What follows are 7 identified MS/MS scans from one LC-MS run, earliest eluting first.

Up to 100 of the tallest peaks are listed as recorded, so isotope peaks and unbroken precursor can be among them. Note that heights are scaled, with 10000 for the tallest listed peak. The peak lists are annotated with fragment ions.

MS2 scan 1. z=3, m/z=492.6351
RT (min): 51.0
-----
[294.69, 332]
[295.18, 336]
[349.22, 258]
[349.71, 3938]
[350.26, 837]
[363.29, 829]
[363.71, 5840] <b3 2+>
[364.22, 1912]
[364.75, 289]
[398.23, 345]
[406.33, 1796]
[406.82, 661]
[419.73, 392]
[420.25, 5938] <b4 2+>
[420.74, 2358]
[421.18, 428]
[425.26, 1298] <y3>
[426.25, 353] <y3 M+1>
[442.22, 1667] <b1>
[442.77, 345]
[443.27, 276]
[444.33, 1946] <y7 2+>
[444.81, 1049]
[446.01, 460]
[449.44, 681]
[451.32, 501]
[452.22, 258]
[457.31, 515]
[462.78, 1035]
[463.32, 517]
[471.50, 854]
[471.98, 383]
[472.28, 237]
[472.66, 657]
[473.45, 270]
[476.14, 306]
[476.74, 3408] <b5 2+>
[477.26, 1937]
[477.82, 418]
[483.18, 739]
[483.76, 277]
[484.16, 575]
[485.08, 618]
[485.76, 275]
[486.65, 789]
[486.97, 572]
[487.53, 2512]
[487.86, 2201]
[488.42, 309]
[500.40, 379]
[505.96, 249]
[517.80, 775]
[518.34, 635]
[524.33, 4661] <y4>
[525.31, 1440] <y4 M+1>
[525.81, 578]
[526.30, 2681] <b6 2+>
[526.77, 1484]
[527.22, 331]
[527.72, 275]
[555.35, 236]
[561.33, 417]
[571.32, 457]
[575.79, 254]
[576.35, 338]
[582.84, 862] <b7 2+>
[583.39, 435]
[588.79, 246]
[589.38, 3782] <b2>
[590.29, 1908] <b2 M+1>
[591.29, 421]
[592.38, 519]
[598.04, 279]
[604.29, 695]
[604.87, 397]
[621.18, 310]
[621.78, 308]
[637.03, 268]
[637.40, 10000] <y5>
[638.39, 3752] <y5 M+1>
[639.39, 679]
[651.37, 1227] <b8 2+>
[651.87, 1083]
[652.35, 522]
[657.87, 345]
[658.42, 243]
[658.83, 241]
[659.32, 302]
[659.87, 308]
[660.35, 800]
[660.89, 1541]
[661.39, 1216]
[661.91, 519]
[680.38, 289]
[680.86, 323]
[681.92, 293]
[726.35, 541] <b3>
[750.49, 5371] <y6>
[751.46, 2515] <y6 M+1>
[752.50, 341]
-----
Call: (+304.21)-HFHLIVIHR
Reliability: firm
Not ruled out: none
Calculated monoisotopic mass: 1474.8846 Da
Share of listed intensity explained: 52%
Backbone bonds with an ion: 8 of 8
Measured neutral mass: 1474.883 Da
Order taken from the database: none

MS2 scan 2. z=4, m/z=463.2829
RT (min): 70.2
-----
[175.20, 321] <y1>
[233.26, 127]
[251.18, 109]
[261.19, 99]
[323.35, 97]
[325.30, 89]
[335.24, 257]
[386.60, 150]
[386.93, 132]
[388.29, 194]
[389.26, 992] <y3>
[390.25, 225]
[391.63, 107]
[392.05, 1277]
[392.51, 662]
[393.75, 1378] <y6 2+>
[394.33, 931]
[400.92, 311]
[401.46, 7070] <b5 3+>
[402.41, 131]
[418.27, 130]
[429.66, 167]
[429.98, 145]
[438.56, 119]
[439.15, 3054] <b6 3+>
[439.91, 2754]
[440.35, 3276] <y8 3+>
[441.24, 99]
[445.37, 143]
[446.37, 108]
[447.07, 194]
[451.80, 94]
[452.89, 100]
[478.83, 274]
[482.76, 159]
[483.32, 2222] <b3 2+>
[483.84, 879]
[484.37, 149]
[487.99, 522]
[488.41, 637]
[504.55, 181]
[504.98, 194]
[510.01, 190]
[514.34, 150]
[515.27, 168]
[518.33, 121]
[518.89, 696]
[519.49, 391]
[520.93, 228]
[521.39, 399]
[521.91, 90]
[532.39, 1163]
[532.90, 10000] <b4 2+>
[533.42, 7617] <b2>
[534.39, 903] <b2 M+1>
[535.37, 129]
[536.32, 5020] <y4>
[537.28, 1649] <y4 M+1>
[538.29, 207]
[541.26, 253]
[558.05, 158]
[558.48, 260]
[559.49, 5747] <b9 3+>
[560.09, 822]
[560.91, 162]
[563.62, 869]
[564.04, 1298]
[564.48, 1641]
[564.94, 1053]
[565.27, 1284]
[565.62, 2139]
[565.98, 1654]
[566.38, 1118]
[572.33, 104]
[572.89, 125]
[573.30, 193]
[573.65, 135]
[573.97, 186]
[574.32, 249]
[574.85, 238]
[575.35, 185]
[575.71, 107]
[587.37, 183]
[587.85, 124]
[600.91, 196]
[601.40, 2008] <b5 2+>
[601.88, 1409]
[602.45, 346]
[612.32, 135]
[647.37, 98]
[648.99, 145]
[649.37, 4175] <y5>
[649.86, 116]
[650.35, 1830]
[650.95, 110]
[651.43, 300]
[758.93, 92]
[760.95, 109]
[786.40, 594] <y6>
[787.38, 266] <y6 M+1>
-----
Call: (+304.21)-IDK(+304.21)VHLFVDR
Reliability: firm
Not ruled out: none
Calculated monoisotopic mass: 1849.1071 Da
Share of listed intensity explained: 61%
Backbone bonds with an ion: 7 of 9
Measured neutral mass: 1849.102 Da
Order taken from the database: I1-D2, V8-D9

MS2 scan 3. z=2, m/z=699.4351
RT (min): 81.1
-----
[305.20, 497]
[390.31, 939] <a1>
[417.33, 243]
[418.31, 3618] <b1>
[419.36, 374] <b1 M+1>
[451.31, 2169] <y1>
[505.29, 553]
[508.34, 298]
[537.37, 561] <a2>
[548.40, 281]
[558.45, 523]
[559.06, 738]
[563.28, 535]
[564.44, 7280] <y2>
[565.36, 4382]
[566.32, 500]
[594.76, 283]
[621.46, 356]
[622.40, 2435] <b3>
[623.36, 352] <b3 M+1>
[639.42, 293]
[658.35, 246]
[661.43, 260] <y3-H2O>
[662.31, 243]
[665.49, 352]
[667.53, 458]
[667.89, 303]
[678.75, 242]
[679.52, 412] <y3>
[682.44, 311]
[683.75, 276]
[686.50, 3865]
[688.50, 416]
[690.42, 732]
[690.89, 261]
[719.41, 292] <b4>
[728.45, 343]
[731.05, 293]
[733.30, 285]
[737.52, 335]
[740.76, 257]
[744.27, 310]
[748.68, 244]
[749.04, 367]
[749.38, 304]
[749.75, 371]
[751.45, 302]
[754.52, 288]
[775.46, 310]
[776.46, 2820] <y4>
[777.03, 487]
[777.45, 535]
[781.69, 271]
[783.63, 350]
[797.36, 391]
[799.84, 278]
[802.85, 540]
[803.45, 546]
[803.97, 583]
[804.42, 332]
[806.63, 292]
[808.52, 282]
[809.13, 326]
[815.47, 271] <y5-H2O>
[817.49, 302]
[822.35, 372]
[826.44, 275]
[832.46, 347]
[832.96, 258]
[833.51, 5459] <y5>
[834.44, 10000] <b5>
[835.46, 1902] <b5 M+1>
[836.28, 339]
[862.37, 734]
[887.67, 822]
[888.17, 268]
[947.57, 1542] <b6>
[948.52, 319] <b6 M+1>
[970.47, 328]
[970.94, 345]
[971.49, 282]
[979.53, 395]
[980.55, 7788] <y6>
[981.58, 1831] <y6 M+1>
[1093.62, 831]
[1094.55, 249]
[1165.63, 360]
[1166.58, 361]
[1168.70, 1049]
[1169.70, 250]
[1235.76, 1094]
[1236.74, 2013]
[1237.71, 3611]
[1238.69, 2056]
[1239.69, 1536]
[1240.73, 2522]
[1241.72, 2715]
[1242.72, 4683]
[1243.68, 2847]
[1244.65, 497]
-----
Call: (+304.21)-LFGPDLK(+304.21)
Reliability: firm
Not ruled out: none
Calculated monoisotopic mass: 1396.8575 Da
Share of listed intensity explained: 47%
Backbone bonds with an ion: 6 of 6
Measured neutral mass: 1396.856 Da
Order taken from the database: none

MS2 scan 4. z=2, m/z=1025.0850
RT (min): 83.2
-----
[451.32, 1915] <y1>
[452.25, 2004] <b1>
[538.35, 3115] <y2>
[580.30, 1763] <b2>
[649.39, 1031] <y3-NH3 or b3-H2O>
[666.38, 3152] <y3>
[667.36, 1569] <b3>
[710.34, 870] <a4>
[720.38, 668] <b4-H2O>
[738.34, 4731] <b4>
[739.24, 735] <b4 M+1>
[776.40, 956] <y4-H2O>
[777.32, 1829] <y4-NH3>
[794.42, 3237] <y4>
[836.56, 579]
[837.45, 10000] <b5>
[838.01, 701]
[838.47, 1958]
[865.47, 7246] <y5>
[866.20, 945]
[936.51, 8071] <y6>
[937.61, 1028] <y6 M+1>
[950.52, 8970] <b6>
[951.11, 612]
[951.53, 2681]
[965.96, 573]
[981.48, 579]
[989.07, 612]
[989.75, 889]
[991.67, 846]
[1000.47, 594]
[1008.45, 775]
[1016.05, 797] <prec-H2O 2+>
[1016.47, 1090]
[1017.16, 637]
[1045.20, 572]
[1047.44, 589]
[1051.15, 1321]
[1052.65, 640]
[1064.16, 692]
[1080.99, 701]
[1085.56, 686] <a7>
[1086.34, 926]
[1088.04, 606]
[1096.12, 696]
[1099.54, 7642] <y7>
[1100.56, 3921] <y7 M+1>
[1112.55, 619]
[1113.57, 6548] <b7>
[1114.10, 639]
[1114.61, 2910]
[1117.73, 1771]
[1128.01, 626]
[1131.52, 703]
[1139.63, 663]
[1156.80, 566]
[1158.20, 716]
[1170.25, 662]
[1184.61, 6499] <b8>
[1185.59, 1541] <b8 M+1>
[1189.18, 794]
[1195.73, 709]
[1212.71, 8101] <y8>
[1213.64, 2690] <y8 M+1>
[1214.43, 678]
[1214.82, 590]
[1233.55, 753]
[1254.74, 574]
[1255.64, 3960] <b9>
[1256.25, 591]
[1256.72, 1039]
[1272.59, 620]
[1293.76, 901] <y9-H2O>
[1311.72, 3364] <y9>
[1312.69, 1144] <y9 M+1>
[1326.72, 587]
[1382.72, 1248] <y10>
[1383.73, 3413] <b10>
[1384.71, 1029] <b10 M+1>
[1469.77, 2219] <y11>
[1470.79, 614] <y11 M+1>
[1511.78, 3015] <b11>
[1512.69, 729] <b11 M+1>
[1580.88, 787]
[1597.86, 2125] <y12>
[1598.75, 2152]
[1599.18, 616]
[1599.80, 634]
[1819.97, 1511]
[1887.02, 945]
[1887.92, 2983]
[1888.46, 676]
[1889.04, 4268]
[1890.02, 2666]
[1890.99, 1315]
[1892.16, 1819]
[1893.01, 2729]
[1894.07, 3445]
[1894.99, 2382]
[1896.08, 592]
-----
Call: (+304.21)-FQSAVLYAAQQSK(+304.21)
Reliability: firm
Not ruled out: none
Calculated monoisotopic mass: 2048.1552 Da
Share of listed intensity explained: 65%
Backbone bonds with an ion: 12 of 12
Measured neutral mass: 2048.155 Da
Order taken from the database: none

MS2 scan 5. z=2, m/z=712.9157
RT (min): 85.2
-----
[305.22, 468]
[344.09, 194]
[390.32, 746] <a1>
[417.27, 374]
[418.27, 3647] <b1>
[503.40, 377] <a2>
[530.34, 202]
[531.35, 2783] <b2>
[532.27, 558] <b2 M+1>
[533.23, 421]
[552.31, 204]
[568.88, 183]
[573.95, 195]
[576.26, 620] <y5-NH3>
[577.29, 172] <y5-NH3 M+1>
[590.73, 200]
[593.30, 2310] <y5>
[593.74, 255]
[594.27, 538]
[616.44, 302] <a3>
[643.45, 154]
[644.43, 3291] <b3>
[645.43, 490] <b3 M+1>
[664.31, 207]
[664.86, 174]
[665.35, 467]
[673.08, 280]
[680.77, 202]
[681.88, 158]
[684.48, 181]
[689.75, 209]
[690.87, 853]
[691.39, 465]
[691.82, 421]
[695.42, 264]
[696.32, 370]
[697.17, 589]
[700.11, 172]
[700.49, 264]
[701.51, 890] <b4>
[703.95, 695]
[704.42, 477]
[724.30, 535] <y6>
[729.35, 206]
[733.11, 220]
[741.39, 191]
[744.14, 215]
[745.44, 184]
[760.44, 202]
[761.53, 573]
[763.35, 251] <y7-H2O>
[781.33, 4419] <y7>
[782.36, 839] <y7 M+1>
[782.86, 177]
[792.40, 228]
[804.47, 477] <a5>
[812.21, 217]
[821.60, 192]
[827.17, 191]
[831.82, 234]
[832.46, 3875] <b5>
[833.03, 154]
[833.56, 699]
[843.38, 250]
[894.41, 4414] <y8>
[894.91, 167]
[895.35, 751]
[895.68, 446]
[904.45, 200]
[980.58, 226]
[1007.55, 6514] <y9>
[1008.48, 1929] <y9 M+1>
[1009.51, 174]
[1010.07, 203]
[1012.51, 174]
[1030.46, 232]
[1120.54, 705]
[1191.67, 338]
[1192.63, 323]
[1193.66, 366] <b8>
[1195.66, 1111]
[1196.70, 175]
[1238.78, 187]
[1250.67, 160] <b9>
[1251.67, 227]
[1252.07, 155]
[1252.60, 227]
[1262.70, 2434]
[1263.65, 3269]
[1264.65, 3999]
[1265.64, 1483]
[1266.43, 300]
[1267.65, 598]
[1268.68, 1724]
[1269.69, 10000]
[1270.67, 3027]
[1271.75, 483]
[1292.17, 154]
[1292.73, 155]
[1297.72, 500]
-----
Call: (+304.21)-LILGMPTYGR
Reliability: firm
Not ruled out: none
Calculated monoisotopic mass: 1423.8182 Da
Share of listed intensity explained: 45%
Backbone bonds with an ion: 7 of 9
Measured neutral mass: 1423.817 Da
Order taken from the database: P6-Y8

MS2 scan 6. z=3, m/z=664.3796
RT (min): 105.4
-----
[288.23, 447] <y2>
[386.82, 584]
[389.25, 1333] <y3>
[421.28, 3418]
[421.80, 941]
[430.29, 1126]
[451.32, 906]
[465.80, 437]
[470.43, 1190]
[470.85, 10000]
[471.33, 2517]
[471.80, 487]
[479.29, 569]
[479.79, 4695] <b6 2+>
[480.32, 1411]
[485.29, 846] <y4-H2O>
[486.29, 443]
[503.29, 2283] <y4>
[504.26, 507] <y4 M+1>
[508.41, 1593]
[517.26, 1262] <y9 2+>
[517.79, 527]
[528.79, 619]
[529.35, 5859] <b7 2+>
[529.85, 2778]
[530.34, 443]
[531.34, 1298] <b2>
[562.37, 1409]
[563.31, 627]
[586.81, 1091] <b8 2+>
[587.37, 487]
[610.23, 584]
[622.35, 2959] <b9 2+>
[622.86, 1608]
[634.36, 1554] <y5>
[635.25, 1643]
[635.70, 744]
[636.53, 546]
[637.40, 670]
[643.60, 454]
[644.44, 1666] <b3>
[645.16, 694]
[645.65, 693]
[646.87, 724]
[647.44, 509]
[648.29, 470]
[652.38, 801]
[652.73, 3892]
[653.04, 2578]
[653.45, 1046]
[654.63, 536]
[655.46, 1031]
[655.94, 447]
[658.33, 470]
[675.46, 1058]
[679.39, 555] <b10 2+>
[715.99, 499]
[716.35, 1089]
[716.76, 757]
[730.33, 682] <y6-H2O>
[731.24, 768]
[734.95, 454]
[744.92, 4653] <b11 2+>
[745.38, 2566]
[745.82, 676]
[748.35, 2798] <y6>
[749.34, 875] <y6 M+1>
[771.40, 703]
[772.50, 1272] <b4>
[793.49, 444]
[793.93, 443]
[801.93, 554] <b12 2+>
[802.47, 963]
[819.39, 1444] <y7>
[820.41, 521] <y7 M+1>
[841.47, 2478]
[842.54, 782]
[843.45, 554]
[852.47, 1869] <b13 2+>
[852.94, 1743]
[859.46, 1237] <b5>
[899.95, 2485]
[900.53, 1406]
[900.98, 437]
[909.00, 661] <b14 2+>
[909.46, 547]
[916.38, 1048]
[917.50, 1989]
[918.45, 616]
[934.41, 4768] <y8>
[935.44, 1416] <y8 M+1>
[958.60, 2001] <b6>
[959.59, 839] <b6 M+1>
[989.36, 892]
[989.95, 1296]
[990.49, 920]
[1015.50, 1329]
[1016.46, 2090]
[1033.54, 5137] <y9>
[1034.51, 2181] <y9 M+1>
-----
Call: (+304.21)-LLLQSVVDANMNTLR
Reliability: firm
Not ruled out: none
Calculated monoisotopic mass: 1990.1206 Da
Share of listed intensity explained: 41%
Backbone bonds with an ion: 13 of 14
Measured neutral mass: 1990.117 Da
Order taken from the database: L1-L2

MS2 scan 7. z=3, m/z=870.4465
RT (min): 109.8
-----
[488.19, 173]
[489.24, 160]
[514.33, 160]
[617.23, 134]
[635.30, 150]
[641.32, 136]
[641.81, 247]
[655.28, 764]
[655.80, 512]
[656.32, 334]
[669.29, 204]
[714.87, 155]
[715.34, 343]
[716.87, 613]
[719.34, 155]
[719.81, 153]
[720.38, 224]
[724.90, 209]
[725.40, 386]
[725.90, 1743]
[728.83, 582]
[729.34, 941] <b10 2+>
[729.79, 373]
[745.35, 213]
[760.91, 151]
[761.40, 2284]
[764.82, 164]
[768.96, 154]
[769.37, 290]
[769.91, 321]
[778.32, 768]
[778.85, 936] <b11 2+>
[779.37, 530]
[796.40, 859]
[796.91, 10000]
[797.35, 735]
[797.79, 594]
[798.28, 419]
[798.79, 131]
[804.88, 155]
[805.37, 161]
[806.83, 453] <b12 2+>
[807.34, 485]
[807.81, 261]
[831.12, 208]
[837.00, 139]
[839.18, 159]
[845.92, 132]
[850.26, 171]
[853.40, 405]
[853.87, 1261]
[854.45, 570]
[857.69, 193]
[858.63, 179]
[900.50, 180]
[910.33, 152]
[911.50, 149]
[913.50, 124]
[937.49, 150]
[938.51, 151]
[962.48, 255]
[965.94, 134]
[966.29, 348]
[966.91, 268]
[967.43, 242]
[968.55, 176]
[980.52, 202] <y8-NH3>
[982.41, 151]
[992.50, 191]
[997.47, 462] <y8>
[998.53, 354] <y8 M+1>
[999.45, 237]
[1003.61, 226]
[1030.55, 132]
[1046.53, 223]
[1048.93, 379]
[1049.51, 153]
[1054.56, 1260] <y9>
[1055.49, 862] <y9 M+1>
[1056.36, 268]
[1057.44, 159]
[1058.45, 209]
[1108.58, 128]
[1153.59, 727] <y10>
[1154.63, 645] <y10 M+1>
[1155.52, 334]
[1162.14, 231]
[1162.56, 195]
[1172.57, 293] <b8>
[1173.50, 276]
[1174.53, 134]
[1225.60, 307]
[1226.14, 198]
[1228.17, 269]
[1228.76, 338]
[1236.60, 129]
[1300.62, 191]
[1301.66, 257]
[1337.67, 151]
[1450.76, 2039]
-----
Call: (+304.21)-MAGAFQFDHFVGPIC(+57.02)LPELR
Reliability: firm
Not ruled out: none
Calculated monoisotopic mass: 2608.3255 Da
Share of listed intensity explained: 15%
Backbone bonds with an ion: 4 of 19
Measured neutral mass: 2608.318 Da
Order taken from the database: M1-D8, H9-F10, P13-R20

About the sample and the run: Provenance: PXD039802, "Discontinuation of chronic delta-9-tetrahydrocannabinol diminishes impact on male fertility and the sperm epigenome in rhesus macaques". The sample was sourced from Macaca mulatta. The sample: run type: fraction series; material: seminal fluid; mixed conditions: pre-THC, moderate THC, heavy THC and post-discontinuation samples plus pooled reference. Cleaved with trypsin. Spectra from Orbitrap Fusion. Fragment tolerance: 0.5 m/z.